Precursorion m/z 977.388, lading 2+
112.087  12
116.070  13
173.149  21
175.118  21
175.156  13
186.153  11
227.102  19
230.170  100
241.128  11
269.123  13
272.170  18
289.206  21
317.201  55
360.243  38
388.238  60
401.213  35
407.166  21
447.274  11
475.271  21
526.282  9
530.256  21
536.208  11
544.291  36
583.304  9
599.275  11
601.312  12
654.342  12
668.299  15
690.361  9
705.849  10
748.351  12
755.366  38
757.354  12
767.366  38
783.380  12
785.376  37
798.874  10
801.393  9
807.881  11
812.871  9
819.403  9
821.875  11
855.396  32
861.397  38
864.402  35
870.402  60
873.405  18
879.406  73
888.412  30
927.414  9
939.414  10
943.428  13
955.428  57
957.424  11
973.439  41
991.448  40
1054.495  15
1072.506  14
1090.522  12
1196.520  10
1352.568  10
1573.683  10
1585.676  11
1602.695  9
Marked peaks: 116.070 is y(1) +P, 401.213 is y(3) +RE, 530.256 is y(4) +E, 317.201 is b(1) +[TMT6plex]-S, 388.238 is b(2) +A, 475.271 is b(3) +S, 227.102 is y(2)-H2O, 599.275 is y(5)-H3PO4, 785.376 is y(7)-H3PO4, 957.424 is y(9)-H3PO4, 544.291 is b(4)-H3PO4, 601.312 is b(5)-H3PO4, 801.393 is b(7)-H3PO4, 973.439 is b(9)-H3PO4, 1072.506 is b(10)-H3PO4, 289.206 is a(1), 360.243 is a(2), 447.274 is a(3), 112.087 is R-NH3 immonium, 230.170 is whole tag
Leading candidate: [TMT6plex]-SASS[Phospho]GAEGDVSS[Phospho]EREP [weak, 45%]; [TMT6plex]-SASSGAEGDVS[Phospho]S[Phospho]EREP [weak, 45%]; [TMT6plex]-SASS[Phospho]GAEGDVS[Phospho]SEREP [very weak, 5%]
Species: Homo sapiens

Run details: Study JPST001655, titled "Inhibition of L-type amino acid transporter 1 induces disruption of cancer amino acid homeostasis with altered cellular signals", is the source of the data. The biological material was derived from Homo sapiens. Experimental condition: material: biliary tract cancer cells; strain: KKU-100; time: 15 min; extract: Fe(III)-IMAC phosphopeptide enrichment. The proteins had been digested by trypsin. The experiment used Q Exactive as its mass spectrometer.